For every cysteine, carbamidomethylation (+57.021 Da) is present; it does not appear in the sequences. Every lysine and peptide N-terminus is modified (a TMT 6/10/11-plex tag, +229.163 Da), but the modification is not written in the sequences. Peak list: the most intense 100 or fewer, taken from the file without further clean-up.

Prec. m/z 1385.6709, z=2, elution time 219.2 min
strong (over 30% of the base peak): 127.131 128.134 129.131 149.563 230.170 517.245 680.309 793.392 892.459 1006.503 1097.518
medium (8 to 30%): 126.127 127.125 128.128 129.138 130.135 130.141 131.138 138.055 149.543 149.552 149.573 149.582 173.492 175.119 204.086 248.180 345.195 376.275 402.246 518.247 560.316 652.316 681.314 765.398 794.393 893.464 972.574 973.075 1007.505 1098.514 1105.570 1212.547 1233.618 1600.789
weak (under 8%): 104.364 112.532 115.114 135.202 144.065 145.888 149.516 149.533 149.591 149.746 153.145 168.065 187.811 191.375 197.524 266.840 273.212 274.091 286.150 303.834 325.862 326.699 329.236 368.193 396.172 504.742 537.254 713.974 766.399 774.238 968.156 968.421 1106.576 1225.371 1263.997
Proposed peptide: DGDYIVNVQPIDDGWMYGTVQR [99%]
Modifications: only the fixed ones
Formula: C120[13C]4H185N30[15N]O39S
Monoisotopic mass: 2769.3271 Da
Measured neutral mass: 2769.327 Da
Stretches of unproven order: G2-D3, Q9-D12, G14-Y17, G18-T19, V20-Q21
Annotation:
  126.13 reporter ion
  127.13 reporter ion
  127.13 reporter ion
  128.13 reporter ion
  128.13 reporter ion
  129.13 reporter ion
  129.14 reporter ion
  130.14 reporter ion
  130.14 reporter ion
  131.14 reporter ion
  175.12 y1
  230.17 whole tag
  286.15 y2-NH3
  345.20 b1
  402.25 y3
  517.25 b3
  518.25 b3+i
  560.32 y5
  652.32 a4
  680.31 b4
  681.31 b4+i
  765.40 a5
  766.40 a5+i
  793.39 b5
  794.39 b5+i
  892.46 b6
  893.46 b6+i
  1006.50 b7
  1007.51 b7+i
  1097.52 y9
  1098.51 y9+i
  1105.57 b8
  1106.58 b8+i
  1212.55 y10

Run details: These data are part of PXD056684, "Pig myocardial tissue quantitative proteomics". The material is from Sus scrofa domesticus. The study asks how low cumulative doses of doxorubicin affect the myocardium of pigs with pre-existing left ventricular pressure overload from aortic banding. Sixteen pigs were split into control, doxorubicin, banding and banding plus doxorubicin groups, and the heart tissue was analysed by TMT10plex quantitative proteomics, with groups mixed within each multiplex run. Sample conditions: strain: Large White; material: myocardial tissue. Peptides were produced with trypsin as the protease. Instrument: Orbitrap Fusion, HCD.